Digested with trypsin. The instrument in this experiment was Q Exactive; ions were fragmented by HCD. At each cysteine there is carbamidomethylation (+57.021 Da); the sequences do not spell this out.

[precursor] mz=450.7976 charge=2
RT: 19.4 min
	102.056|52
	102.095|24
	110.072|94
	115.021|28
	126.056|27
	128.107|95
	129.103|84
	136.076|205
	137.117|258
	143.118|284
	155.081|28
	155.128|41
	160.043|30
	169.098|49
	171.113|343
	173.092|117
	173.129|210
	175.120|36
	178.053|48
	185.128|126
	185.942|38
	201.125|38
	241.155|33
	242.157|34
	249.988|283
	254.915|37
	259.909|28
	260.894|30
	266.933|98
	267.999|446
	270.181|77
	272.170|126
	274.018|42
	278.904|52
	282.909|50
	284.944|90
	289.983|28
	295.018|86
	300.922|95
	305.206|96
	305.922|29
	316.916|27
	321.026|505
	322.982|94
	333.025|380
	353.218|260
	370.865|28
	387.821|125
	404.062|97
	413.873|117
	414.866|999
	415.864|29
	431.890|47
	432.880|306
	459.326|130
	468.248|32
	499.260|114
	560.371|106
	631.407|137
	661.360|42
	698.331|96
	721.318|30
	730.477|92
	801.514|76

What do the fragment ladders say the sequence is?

Precursor: m/z 450.7976; charge: 2+; neutral mass: 899.581 Da.

y series | from C-terminus | start H2O + H+ (19.018):
y1 155.128: +136.110 = K(+8.01)
y 459.326: +304.198 = a gap (residues unknown)
y 560.371: +101.045 = T
y 631.407: +71.036 = A
y 730.477: +99.070 = V
y 801.514: +71.037 = A
Delta (MH+ - last y): 99.07 = V

The b series is read from the N-terminus and starts from a proton (1.007):
b2 171.113: +170.106 = a gap consistent with A + V, or G + L/I
b3 270.181: +99.068 = V

Combined: VAVAT<304.198>K(+8.01). These steps give only the mass of each gap.

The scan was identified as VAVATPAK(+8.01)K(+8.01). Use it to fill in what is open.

Gap 304.198 -> PAK(+8.01) (304.199)
Whole peptide: calculated 899.578 Da, measured 899.581.

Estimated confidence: confident, 99%
Marked peaks: 137.117 (y1-H2O), 143.118 (a2), 155.128 (y1), 171.113 (b2), 270.181 (b3), 459.326 (y4), 560.371 (y5), 631.407 (y6), 730.477 (y7), 801.514 (y8)